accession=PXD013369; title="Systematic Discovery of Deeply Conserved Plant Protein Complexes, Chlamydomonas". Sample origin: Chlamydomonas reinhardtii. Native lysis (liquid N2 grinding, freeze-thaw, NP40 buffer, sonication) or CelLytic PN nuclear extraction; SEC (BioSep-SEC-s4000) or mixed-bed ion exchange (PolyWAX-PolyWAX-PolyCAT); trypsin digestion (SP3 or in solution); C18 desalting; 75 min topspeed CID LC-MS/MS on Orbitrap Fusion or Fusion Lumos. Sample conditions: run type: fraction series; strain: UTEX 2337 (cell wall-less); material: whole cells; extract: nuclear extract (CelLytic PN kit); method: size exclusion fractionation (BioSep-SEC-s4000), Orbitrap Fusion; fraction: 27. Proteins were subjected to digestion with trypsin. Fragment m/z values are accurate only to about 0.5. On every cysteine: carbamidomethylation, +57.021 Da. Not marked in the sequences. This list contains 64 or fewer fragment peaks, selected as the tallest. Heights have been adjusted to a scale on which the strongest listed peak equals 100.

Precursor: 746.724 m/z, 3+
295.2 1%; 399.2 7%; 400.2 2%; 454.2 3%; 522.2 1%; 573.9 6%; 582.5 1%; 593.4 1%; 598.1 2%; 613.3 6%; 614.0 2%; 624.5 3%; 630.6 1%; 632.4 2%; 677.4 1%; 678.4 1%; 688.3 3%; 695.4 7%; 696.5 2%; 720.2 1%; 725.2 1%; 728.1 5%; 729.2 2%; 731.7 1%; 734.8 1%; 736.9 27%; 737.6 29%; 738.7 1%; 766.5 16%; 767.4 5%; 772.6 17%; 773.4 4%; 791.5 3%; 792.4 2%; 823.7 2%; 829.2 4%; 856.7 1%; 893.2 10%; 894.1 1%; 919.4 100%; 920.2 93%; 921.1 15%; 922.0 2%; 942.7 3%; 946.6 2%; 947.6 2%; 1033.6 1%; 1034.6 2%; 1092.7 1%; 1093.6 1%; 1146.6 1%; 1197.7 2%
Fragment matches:
b5+: 454.2
y10++: 573.9
y11++: 624.5
y12++: 688.3
b7+: 695.4
b7+ 13C: 696.5
y13++: 736.9
b8+: 766.5
b8+ 13C: 767.4
y14++: 772.6
y15++: 829.2
y16++: 893.2
y17++: 942.7
Hits:
1. ASPVVQLAPQTPEQQAAFAER (firm, 99%)
Calculated monoisotopic mass: 2237.1440 Da
Explained intensity: 26%
Cleavages seen: 8 of 20
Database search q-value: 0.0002
From protein: HotDog ACOT-type domain-containing protein (CHLRE_01g037350v5, A0A2K3E750)
Position in protein: 294-314
Organism: Chlamydomonas reinhardtii
Measured neutral mass: 2237.150 Da
Residues whose order the peaks leave open: A1-V4, P12-R21